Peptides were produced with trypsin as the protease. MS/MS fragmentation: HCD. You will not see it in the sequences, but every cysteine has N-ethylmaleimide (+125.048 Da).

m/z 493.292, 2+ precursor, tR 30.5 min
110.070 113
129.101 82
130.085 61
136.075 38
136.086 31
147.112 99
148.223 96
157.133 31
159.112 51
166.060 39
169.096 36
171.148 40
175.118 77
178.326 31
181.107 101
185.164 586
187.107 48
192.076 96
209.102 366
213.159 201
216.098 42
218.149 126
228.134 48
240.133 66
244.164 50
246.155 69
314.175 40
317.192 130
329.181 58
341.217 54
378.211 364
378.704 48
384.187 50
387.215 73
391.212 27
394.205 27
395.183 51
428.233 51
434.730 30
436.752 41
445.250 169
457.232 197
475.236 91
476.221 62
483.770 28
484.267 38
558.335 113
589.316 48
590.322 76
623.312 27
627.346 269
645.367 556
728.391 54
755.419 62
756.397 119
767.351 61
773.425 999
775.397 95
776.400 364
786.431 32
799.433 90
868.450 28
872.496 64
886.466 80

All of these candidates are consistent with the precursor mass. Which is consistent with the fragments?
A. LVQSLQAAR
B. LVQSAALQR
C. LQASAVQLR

LVQSLQAAR (A). Matched b and y fragment ions: 12 for A, 9 for B and 3 for C.

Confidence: 0.99
Ion assignments:
| m/z | ion |
|---|---|
| 175.12 | y1 |
| 246.16 | y2 |
| 317.19 | y3 |
| 445.25 | y4 |
| 558.34 | y5 |
| 645.37 | y6 |
| 773.43 | y7 |
| 387.22 | y7^2 |
| 872.50 | y8 |
| 436.75 | y8^2 |
| 213.16 | b2 |
| 341.22 | b3 |
| 755.42 | y7-H2O |
| 756.40 | y7-NH3 |
| 378.21 | y7-H2O^2 |
| 378.70 | y7-NH3^2 |
| 185.16 | a2 |
| 216.10 | internal QS |
| 228.13 | internal VQ |
| 329.18 | internal QSL |